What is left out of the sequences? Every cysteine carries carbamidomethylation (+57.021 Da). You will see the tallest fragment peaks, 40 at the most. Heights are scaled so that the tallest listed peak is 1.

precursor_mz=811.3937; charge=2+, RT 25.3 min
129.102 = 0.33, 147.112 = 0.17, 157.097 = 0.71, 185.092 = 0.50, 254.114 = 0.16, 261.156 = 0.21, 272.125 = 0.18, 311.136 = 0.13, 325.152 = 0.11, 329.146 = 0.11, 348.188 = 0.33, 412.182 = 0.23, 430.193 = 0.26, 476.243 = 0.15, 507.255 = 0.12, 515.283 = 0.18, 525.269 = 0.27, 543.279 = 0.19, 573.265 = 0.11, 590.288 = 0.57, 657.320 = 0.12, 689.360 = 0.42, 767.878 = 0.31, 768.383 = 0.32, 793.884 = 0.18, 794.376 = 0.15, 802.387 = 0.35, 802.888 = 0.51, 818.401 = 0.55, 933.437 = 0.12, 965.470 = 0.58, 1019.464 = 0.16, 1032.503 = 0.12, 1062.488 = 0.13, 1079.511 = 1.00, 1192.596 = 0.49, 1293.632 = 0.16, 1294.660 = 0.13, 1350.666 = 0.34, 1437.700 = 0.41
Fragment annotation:
* 147.11 = y1
* 261.16 = y2
* 348.19 = y3
* 476.24 = y4
* 590.29 = y5
* 689.36 = y6
* 818.40 = y7
* 965.47 = y8
* 1079.51 = y9
* 1192.60 = y10
* 1350.67 = y12
* 1437.70 = y13
* 767.88 = y14++
* 185.09 = b2
* 272.13 = b3
* 329.15 = b4
* 430.19 = b5
* 543.28 = b6
* 657.32 = b7
* 933.44 = b9
* 1032.50 = b10
* 129.10 = y1-H2O
* 573.27 = y5-NH3
* 1062.49 = y9-NH3
* 254.11 = b3-H2O
* 311.14 = b4-H2O
* 412.18 = b5-H2O
* 525.27 = b6-H2O
* 157.10 = a2
* 515.28 = a6
* 802.39 = precursor-H2O++
* 802.89 = precursor-NH3++
* 768.38 = y14++ iso1
ID: SPSGTLNFEVNQSNK - near certain, 99%
Mods: none; Formula: C68H108N20O26; Theoretical neutral mass: 1620.7744 Da; Intensity explained: 91%; Bond coverage: 14 of 14; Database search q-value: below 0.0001; Precursor neutral mass: 1620.773 Da

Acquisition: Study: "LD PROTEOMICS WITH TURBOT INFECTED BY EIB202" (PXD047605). Organism: Scophthalmus maximus. Recorded for this sample: material: liver lipid droplets; time: 48 hours post-injection; treatment: PBS injection (control). The protease used was trypsin. Instrument used: Q Exactive HF. Fragmentation used: HCD.